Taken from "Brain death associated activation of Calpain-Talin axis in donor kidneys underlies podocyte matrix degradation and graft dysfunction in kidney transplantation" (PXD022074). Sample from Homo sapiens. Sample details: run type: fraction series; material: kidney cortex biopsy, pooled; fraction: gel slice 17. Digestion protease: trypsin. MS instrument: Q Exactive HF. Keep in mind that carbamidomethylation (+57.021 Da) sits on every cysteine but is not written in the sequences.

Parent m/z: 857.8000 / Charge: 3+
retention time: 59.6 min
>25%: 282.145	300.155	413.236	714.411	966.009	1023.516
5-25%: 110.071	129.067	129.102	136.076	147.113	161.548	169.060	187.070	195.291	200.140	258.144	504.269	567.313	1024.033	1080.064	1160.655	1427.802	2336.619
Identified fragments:
129.102 → y1-H2O
147.113 → y1
169.060 → b2-H2O
187.070 → b2
200.140 → int. AK
258.144 → y2-H2O
282.145 → b3-H2O
300.155 → b3
413.236 → b4
504.269 → y4
714.411 → y13^2
966.009 → y18^2
1023.516 → y19^2
1080.064 → y20^2
1160.655 → y10
1427.802 → y13
Interpretation: [Acetyl]-GSLLIDSSTIDPAVSKELAKEVEK [0.40] or another sequence or form [0.60]
Precursor neutral mass: 2570.378 Da